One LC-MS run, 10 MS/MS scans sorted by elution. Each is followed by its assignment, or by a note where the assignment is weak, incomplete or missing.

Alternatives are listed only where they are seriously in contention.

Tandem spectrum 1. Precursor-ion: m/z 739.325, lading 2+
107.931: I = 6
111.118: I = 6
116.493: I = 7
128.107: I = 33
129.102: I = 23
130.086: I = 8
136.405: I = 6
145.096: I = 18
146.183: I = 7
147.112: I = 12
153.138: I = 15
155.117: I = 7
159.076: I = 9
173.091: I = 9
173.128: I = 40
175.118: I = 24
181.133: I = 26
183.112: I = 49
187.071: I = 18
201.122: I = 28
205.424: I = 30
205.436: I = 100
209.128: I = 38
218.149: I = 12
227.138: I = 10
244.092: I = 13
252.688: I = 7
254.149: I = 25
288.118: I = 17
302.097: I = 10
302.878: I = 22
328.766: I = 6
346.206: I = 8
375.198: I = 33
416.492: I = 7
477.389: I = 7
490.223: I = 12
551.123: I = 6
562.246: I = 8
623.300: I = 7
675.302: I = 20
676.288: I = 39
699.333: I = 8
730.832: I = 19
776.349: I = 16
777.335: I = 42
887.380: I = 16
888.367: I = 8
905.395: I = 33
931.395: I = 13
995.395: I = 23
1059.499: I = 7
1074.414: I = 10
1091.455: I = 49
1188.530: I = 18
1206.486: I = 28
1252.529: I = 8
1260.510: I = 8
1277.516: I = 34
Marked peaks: y1 (175.118); y3 (375.198); y4 (490.223); y6 (676.288); y7 (777.335); y8 (905.395); y10 (1091.455); y11 (1206.486); y12 (1277.516); b2 (201.122); y8-H2O (887.380); y8-NH3 (888.367); b2-H2O (183.112); b3-H2O (254.149); a2 (173.128); internal-TA-CO (145.096); internal-TG (159.076); internal-TA (173.091); internal-AD (187.071); internal-ADG (244.092); internal-TAD (288.118); internal-DGE (302.097)
Peptide matches:
1) VTADGEQTGQ[Deamidated]DAER [0.90]
Modified residues: deamidation on Q10
Formula: C57H92N18O28
Backbone bonds with an ion: 9 of 13
Protein: Laminin subunit alpha-2 (Lama2, Q60675)

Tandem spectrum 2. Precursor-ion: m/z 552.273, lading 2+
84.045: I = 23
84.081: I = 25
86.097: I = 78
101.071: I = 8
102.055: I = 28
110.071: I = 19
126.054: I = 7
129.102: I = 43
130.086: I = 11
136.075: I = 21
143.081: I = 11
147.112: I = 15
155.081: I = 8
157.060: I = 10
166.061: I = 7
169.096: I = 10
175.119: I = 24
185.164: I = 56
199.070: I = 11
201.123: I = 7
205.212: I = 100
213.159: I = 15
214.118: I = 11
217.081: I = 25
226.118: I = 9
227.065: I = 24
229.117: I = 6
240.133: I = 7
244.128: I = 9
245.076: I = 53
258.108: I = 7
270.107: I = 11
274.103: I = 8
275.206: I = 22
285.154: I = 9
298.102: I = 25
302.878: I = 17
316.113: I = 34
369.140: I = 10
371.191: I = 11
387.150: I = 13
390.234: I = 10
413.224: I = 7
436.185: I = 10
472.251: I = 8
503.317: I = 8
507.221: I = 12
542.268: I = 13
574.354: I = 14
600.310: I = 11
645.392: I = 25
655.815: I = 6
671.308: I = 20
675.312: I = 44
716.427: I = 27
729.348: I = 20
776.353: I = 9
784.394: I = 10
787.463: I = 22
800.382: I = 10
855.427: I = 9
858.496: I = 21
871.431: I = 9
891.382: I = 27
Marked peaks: y1 (147.112); y3 (436.185); y4 (507.221); y6 (675.312); y7 (776.353); y8 (891.382); b2 (213.159); y1-H2O (129.102); y1-NH3 (130.086); a2 (185.164); internal-PAA (240.133); imm(K-NH3) (84.081); imm(L/I) (86.097)
Peptide matches:
1) VLDTPAAC[Carbamidomethyl]Q[Deamidated]K [0.90]
Modified residues: carbamidomethylation on C8 and deamidation on Q9
Formula: C46H78N12O17S
Backbone bonds with an ion: 6 of 9
Protein: Titin (Ttn, A2ASS6)

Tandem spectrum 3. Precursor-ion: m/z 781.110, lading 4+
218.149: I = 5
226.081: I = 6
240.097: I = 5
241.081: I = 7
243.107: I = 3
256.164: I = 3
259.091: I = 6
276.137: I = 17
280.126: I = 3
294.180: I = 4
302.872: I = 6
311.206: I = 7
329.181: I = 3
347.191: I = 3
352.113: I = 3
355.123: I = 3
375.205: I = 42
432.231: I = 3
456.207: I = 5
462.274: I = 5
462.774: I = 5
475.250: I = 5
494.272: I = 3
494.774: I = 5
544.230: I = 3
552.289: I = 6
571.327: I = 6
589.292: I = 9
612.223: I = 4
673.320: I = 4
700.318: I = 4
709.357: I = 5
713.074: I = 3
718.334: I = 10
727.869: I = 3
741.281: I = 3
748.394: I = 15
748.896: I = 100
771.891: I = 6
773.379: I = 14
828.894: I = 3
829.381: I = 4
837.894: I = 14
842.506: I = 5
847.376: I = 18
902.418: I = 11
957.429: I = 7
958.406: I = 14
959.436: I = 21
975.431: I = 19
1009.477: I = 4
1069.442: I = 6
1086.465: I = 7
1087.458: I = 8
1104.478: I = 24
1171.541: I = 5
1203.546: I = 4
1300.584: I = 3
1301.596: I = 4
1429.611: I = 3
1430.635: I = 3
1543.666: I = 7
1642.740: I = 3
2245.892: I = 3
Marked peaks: y2 (218.149); y3 (347.191); y4 (475.250); y5 (589.292); y6 (718.334); y7 (847.376); y8 (975.431); y9 (1104.478); y10 (1203.546); b2 (276.137); b3 (375.205); b5 (571.327); b14++ (773.379); b15++ (837.894); b16++ (902.418); b17++ (959.436); y3-H2O (329.181); y6-H2O (700.318); y8-H2O (957.429); y8-NH3 (958.406); y9-H2O (1086.465); y9-NH3 (1087.458); y9-NH3++ (544.230); y12-NH3 (1429.611); b3-CH4SO (311.206); b15-H2O++ (828.894); internal-EE-H2O (241.081); internal-NQ (243.107); internal-EE (259.091); internal-PVSGD (456.207)
Peptide matches:
1) M[Oxidation]KVPVSGDVKEETEEENVEQEENQEAK with an M+1 precursor [0.98]
Modified residues: oxidation on M1
Formula: C127H206N34O55S
Backbone bonds with an ion: 15 of 26
Protein: Nebulette (Nebl, Q0II04)

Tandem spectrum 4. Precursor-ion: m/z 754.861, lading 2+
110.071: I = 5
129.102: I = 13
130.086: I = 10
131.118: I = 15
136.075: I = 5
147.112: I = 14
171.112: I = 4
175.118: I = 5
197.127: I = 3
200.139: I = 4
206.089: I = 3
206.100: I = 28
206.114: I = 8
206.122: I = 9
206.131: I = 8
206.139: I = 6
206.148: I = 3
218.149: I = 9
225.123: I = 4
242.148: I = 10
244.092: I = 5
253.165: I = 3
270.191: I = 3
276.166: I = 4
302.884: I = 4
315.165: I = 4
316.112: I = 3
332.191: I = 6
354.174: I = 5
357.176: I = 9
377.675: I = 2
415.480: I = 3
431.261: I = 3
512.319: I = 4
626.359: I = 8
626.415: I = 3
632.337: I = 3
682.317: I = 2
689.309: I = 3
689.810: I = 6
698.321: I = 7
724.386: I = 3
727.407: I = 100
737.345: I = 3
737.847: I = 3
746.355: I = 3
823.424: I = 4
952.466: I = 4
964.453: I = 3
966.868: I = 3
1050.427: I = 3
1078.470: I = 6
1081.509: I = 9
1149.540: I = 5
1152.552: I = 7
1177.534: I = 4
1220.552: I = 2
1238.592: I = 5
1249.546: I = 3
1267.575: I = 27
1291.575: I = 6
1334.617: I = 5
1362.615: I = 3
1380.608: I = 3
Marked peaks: y1 (147.112); y2 (218.149); y3 (332.191); y4 (431.261); y8 (823.424); y9 (952.466); y10 (1081.509); y11 (1152.552); y12 (1267.575); y13++ (698.321); b2 (242.148); b3 (357.176); b10 (1078.470); b11 (1177.534); b12 (1291.575); b13 (1362.615); y1-H2O (129.102); y1-NH3 (130.086); y2-H2O (200.139); y3-NH3 (315.165); y13-H2O++ (689.309); y13-NH3++ (689.810); b2-NH3 (225.123); a11 (1149.540); a13 (1334.617); p-NH3++ (746.355); internal-DAE (316.112)
Peptide matches:
1) LQDAEEAVEAVNAK with a sodium ion in place of a proton (+21.982 Da) (unlocalised) [0.90]

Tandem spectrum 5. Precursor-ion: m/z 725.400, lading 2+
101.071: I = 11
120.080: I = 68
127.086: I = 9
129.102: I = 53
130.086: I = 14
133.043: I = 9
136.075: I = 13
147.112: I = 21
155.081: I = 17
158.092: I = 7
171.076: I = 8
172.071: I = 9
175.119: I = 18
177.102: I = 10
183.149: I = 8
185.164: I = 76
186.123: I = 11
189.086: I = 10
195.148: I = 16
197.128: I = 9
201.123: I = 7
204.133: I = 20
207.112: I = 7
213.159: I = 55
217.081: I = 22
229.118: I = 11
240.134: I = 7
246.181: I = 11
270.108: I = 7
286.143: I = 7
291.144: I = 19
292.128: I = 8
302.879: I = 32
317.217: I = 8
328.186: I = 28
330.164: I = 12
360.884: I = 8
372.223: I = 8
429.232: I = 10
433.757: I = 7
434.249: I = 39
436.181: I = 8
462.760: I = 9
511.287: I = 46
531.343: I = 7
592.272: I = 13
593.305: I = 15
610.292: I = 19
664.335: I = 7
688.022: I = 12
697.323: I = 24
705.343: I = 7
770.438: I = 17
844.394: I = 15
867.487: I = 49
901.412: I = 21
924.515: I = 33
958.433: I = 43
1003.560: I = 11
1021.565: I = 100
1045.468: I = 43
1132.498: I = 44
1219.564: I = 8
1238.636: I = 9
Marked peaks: y1 (147.112); y2 (246.181); y3 (317.217); y7 (770.438); y8 (867.487); y8++ (434.249); y9 (924.515); y9++ (462.760); y10 (1021.565); y10++ (511.287); b2 (213.159); b3 (328.186); b4 (429.232); y1-H2O (129.102); y1-NH3 (130.086); b2-H2O (195.148); a2 (185.164); internal-PG-CO (127.086); internal-PG (155.081); internal-DT-CO (189.086); internal-LD-CO (201.123); internal-DT (217.081); internal-LD (229.118); internal-LDT (330.164); internal-PGPPQN[Deamidated] (592.272); imm(Q) (101.071)
Peptide matches:
1) VLDTPGPPQN[Deamidated]LAVK [0.50]
2) VLDTPGPPQ[Deamidated]NLAVK [0.45]
Protein: Titin (Ttn, A2ASS6)

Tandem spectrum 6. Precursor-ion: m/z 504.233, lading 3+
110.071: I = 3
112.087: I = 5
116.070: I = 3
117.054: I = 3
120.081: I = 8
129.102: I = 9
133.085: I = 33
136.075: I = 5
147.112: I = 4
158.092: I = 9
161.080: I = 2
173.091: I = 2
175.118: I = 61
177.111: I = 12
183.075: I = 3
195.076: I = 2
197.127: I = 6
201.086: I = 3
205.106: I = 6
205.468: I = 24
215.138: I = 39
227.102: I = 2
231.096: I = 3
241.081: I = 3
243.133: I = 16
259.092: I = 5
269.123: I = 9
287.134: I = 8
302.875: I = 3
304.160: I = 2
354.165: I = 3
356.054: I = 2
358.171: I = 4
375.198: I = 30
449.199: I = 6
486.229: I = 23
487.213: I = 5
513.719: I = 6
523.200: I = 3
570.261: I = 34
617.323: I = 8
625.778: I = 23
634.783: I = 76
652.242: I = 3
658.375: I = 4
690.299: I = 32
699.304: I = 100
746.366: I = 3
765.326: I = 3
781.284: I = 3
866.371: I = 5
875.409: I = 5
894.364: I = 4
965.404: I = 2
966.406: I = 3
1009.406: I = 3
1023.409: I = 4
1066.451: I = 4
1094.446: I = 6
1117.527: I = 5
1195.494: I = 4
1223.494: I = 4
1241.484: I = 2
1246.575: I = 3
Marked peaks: y1 (175.118); y2 (304.160); y3 (375.198); y5 (617.323); y6 (746.366); y7++ (449.199); y8++ (513.719); y9++ (570.261); y10++ (634.783); y11++ (699.304); b2 (243.133); b6 (765.326); b7 (894.364); y1-NH3 (158.092); y2-NH3 (287.134); y3-NH3 (358.171); y4-H2O (486.229); y4-NH3 (487.213); y8-NH3 (1009.406); y10-H2O++ (625.778); y11-H2O++ (690.299); b3-H2O (354.165); a2 (215.138); a7 (866.371); internal-EA-CO (173.091); internal-EA-H2O (183.075); internal-EA (201.086); internal-EE-CO (231.096); internal-EE-H2O (241.081); internal-EE (259.092); internal-ELEE[Cation:Na] (523.200); imm(R-NH3) (112.087)
Peptide matches:
1) IEELEEEIEAER, carrying a sodium ion in place of a proton (+21.982 Da) at an undetermined site [0.45]
2) IEELEEELEAER plus a sodium ion in place of a proton (+21.982 Da), site not determined [0.45]

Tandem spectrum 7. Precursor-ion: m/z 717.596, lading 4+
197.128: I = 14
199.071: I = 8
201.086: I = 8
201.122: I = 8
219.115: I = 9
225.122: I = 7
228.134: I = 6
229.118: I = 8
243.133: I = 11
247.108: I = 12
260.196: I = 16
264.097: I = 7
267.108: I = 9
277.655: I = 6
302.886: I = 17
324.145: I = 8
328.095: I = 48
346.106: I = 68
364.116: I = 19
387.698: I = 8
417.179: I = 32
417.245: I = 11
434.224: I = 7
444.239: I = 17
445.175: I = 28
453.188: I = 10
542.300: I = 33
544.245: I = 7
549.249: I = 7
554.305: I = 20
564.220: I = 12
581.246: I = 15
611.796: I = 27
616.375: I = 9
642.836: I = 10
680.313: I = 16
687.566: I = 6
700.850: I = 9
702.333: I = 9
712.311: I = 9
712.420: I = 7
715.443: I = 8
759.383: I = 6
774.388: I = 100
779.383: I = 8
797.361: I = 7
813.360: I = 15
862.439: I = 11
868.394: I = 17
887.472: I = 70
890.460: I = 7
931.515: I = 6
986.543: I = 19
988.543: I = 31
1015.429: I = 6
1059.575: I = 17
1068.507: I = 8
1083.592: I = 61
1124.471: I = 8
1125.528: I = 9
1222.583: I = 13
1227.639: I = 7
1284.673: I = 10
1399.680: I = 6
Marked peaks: y3 (417.245); y4 (554.305); y4++ (277.655); y6 (774.388); y6++ (387.698); y7 (887.472); y7++ (444.239); y8 (986.543); y9 (1083.592); y9++ (542.300); y11 (1227.639); y12 (1284.673); y12++ (642.836); y16++ (862.439); b3 (364.116); b2-H2O (199.071); b3-H2O (346.106); b4-H2O (445.175); b5-H2O (544.245); b9-H2O (1124.471); internal-PV (197.128); internal-LE-H2O (225.122); internal-VQ (228.134); internal-LE (243.133); internal-HE (267.108); internal-WH (324.145); internal-WHE (453.188); internal-QWHE (581.246)
Peptide matches:
1) ESM[Oxidation]VVQWHEPINN[Deamidated]GGSPVIGYHLER with an M+2 precursor [0.80]
2) ESM[Oxidation]VVQWHEPIN[Deamidated]NGGSPVIGYHLER with an M+2 precursor [0.10]
Protein: Titin (Ttn, A2ASS6)

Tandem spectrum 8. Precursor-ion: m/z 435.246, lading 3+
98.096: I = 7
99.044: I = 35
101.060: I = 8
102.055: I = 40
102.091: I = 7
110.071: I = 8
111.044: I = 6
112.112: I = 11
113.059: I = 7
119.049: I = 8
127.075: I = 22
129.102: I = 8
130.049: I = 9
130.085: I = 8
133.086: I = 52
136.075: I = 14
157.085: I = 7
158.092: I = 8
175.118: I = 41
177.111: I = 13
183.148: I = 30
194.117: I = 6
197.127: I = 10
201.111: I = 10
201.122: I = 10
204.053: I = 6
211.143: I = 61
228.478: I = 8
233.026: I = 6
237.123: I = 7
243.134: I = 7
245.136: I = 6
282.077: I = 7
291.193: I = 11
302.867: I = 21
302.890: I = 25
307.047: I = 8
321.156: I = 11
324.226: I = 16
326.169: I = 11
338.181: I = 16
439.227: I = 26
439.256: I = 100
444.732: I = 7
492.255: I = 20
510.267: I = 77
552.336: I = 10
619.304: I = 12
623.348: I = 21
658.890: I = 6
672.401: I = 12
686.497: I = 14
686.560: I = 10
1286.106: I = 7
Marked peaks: y1 (175.118); y2 (338.181); y3 (439.227); y4 (510.267); y5 (623.348); b2 (211.143); b3 (324.226); b4 (439.256); b5 (552.336); y1-NH3 (158.092); y2-NH3 (321.156); y4-H2O (492.255); a1 (112.112); a2 (183.148); internal-LE (243.134); imm(E) (102.055); imm(Y) (136.075)
Peptide matches:
1) [Delta:H(2)C(2)]-LALDLEIATYR [0.60]
2) [Delta:H(2)C(2)]-LALDIEIATYR [0.30]

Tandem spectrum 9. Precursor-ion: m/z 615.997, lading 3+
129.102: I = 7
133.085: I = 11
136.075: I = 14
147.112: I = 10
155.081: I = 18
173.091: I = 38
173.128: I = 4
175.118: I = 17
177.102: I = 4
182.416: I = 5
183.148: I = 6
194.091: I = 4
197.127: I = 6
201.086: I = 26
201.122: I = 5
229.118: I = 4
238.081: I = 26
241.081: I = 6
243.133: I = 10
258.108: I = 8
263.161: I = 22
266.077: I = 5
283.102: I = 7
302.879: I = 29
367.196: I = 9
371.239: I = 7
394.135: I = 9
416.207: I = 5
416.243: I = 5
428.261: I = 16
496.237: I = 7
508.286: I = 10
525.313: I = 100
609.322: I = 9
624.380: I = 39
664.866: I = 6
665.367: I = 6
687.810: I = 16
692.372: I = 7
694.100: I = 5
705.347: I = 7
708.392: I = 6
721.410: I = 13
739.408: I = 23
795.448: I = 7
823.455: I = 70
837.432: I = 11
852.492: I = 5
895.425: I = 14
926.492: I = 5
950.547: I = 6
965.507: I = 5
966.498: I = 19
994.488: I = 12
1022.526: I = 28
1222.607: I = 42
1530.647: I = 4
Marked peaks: nothing assigned
Peptide matches: no confident match

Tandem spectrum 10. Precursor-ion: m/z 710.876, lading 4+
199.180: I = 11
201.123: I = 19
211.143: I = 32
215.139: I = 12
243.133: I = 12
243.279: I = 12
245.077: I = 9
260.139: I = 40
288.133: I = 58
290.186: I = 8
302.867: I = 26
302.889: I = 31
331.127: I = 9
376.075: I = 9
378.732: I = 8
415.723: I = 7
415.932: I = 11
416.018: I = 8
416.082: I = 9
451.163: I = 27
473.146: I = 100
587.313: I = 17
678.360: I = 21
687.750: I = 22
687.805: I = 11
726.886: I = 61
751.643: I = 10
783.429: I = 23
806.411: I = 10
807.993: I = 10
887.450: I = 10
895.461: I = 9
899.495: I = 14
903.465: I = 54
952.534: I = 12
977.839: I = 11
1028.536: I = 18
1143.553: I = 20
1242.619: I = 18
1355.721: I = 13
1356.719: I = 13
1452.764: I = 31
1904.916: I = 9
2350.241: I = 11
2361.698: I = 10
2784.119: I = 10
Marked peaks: y5 (587.313); y8 (899.495); y9 (1028.536); y10 (1143.553); y11 (1242.619); y12 (1355.721); y12++ (678.360); y13 (1452.764); y13++ (726.886); y14++ (783.429); b2 (288.133); a2 (260.139); y12 iso1 (1356.719)
Peptide matches:
1) TWVTLSDEQTILPLVDEALQHTTTK with an M+1 precursor [0.90]
Modified residues: none
Formula: C126H203N31O43
Backbone bonds with an ion: 9 of 24
Protein: Laminin subunit alpha-2 (Lama2, Q60675)

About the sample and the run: Material from Mus musculus was analysed. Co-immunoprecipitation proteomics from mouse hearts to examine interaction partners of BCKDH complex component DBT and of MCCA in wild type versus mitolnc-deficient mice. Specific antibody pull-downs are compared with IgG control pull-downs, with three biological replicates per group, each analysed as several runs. Sample conditions: genotype: wild type; treatment: anti-MCCA antibody pull-down. enzyme=trypsin. MS/MS on Q Exactive, fragmentation by HCD.